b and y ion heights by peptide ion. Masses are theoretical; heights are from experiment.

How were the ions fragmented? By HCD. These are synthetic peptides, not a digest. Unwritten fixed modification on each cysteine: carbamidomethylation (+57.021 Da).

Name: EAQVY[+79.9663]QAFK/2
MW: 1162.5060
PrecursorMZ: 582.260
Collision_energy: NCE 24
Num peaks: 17
147.113 15 y1
201.087 6 b2
294.181 15 y2
329.146 13 b3
365.218 11 y3
368.657 1 y5++
418.191 5 y6++
428.214 4 b4
482.220 48 y7++
493.277 18 y4
517.739 7 y8++
736.307 100 y5
799.302 1 b6
835.375 73 y6
870.339 1 b7
963.434 7 y7
1017.408 1 b8

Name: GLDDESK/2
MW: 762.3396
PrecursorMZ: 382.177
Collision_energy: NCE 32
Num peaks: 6
147.113 26 y1
171.113 24 b2
234.145 74 y2
363.187 17 y3
478.214 24 y4
593.241 100 y5

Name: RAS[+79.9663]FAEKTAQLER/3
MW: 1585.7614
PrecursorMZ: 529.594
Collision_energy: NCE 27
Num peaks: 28
175.119 20 y1
228.146 12 b2
273.156 3 y4++
304.162 8 y2
307.128 1 b5++
308.674 2 y5++
359.198 9 y6++
395.144 1 b3
417.246 22 y3
423.246 31 y7++
435.697 2 b7++
486.221 14 b8++
487.767 8 y8++
521.740 7 b9++
523.285 7 y9++
542.212 4 b4
545.304 52 y4
585.769 3 b10++
596.820 18 y10++
613.249 20 b5
616.341 78 y5
642.311 3 b11++
680.319 2 y11++
717.389 100 y6
742.292 42 b6
845.484 12 y7
870.387 16 b7
974.527 2 y8

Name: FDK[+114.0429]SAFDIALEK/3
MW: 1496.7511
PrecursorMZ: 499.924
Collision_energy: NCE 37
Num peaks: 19
147.113 39 y1
253.124 1 b3++
263.103 34 b2
276.155 52 y2
287.184 2 y5++
332.158 2 b5++
389.239 48 y3
418.232 1 y7++
460.277 100 y4
505.241 18 b3
573.361 38 y5
592.273 7 b4
663.310 23 b5
688.388 49 y6
810.378 3 b6
835.456 13 y7
906.493 4 y8
925.405 8 b7
993.525 5 y9

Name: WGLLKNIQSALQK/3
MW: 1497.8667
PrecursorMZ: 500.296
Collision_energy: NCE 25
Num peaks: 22
147.113 6 y1
244.108 13 b2
275.171 4 y2
337.695 2 y6++
357.192 5 b3
388.255 5 y3
394.237 2 y7++
413.253 3 b7++
459.293 5 y4
470.276 2 b4
477.282 3 b8++
515.306 12 y9++
546.325 37 y5
571.848 27 y10++
628.390 27 y11++
656.901 100 y12++
674.383 19 y6
712.414 3 b6
787.467 5 y7
825.498 3 b7
901.510 7 y8
1029.605 1 y9

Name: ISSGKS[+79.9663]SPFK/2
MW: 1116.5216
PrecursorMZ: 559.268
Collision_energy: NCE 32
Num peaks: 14
147.113 51 y1
201.123 35 b2
294.181 7 y2
387.183 5 y6++
391.234 19 y3
415.694 8 y7++
459.210 63 y8++
473.272 8 b5
478.266 30 y4
502.726 100 y9++
645.264 8 y5
830.381 19 y7
917.413 27 y8
1004.445 32 y9

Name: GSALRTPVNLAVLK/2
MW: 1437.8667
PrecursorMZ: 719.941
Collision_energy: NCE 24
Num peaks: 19
147.113 22 y1
260.197 52 y2
359.265 17 y3
430.302 6 y4
448.751 5 b9++
485.283 7 b5
505.293 32 b10++
540.812 100 b11++
586.331 4 b6
590.346 48 b12++
646.888 7 b13++
782.452 6 b8
853.551 10 y8
896.495 6 b9
954.598 5 y9
1009.579 5 b10
1080.616 41 b11
1179.684 74 b12
1292.769 32 b13

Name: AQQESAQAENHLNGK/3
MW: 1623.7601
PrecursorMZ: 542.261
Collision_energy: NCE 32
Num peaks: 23
147.113 17 y1
200.103 100 b2
204.134 32 y2
284.664 3 y5++
318.177 43 y3
328.162 9 b3
341.685 7 y6++
406.206 10 y7++
431.261 24 y4
441.725 22 y8++
505.754 16 y9++
541.273 15 y10++
544.236 3 b5
568.320 22 y5
584.789 41 y11++
649.310 28 y12++
682.363 26 y6
713.339 23 y13++
811.406 35 y7
882.443 62 y8
1010.501 13 y9
1081.538 8 y10
1168.571 20 y11

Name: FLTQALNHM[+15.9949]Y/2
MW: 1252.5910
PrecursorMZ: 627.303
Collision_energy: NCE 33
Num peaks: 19
182.081 10 y1
261.160 100 b2
329.117 24 y2
362.207 20 b3
446.703 3 y7++
463.248 2 b8++
466.175 65 y3
490.266 3 b4
497.227 8 y8++
536.766 6 b9++
561.303 7 b5
580.218 43 y4
693.302 35 y5
764.340 73 y6
892.398 13 y7
925.489 2 b8
993.446 60 y8
1072.524 1 b9
1106.530 6 y9

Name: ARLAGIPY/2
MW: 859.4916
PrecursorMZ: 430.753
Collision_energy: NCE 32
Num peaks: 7
182.081 3 y1
228.146 3 b2
279.134 100 y2
395.235 2 y7++
412.267 1 b4
469.288 47 b5
582.372 75 b6

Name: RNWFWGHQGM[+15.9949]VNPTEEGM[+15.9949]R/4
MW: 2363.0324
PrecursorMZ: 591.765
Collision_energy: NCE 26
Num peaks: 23
175.119 3 y1
229.119 2 b3++
379.176 12 y3
418.184 51 y7++
439.530 9 b10+++
457.231 2 b3
492.733 4 b7++
508.218 16 y4
510.567 11 b12+++
556.762 8 b8++
576.600 4 b14+++
585.273 26 b9++
604.299 9 b4
637.261 49 y5
658.791 67 b10++
708.325 34 b11++
738.309 16 y6
765.346 100 b12++
790.378 2 b5
835.361 44 y7
847.400 2 b6
949.404 2 y8
984.459 6 b7